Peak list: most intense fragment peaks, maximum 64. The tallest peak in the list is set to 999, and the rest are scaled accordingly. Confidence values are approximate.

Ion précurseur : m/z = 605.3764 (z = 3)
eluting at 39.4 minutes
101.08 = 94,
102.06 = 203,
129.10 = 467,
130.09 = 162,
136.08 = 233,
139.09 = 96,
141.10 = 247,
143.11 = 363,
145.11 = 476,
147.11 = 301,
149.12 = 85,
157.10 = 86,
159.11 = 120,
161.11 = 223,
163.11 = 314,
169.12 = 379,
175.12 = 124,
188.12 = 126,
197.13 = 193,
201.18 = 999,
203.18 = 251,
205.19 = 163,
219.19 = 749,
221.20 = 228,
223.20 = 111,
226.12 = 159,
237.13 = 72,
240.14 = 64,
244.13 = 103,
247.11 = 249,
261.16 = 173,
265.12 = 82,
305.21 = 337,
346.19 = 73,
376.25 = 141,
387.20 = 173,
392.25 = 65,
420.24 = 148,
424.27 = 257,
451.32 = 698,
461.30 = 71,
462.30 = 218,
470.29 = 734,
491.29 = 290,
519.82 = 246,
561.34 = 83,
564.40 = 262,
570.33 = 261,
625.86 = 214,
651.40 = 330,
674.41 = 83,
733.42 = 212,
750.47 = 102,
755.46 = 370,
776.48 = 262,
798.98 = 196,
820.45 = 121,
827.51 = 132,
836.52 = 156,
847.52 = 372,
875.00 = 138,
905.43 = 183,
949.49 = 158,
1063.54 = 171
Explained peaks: 305.21 whole tag | 392.25 b1 | 451.32 y1 | 470.29 b3^2 | 519.82 b4^2 | 564.40 y2 | 625.86 b6^2 | 776.48 y4
Match: [iTRAQ8plex]-SK[iTRAQ8plex]DVPDLK[iTRAQ8plex] 95%
Formula: C60[13C]21H140N19[15N]3O23
Monoisotopic mass: 1813.1077 Da
Explained intensity: 19%
Backbone bonds with an ion: 5 of 7

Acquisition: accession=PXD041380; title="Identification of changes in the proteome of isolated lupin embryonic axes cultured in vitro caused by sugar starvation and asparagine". Organisms in this study: Lupinus albus and Lupinus mutabilis. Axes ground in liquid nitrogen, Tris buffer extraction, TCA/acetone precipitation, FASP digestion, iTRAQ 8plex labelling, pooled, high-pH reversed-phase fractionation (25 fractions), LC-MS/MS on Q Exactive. Conditions of this sample: material: embryonic axes; time: 96 h in vitro culture; medium: Heller medium. Digestion: trypsin. What were the spectra measured on? Q Exactive.